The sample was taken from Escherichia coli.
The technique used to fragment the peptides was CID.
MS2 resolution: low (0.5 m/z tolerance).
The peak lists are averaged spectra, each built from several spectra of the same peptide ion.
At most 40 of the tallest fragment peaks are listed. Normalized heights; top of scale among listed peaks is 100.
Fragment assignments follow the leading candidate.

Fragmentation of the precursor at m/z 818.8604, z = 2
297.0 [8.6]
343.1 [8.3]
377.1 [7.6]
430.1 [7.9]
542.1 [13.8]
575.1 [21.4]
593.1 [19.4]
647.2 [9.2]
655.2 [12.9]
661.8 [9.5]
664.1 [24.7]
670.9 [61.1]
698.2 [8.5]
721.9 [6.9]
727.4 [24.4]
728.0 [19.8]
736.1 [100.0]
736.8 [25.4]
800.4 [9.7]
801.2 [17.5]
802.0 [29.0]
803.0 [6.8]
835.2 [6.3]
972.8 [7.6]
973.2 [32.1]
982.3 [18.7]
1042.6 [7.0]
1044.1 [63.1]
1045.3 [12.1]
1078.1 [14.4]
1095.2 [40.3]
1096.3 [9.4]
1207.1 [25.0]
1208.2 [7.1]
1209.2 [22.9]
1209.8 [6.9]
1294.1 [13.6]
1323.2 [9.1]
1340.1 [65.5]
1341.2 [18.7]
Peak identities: y2 +MF (297.0) | y4 +NM (542.1) | y5 +L (655.2) | y6 +F (802.0) | y8 +GN (973.2) | y9 +A (1044.1) | y10 +Y (1207.1) | y11 +S (1294.1) | b3 +NDL (343.1) | b4 +S (430.1) | b5 +Y (593.1) | b6 +A (664.1) | b8 +GN (835.2) | b9 +F (982.3) | b10 +L (1095.2) | b11 +N (1209.2) | b12 +M (1340.1) | b5-H2O (575.1) | b10-NH3 (1078.1) | b12-NH3 (1323.2) | y6 iso1 (803.0) | b10 iso1 (1096.3) | y10 iso1 (1208.2) | b12 iso1 (1341.2)
Suggested sequence: NDLSYAGNFLNMMF (prob. 99%)
Modifications: none; Formula: C73H105N17O22S2; Monoisotopic mass: 1635.7062 Da; From protein: Citrate synthase (gltA, P0ABH7); Location: 190-203; Order not fixed by the main ion series: N1-L3, G7-N8, M13-F14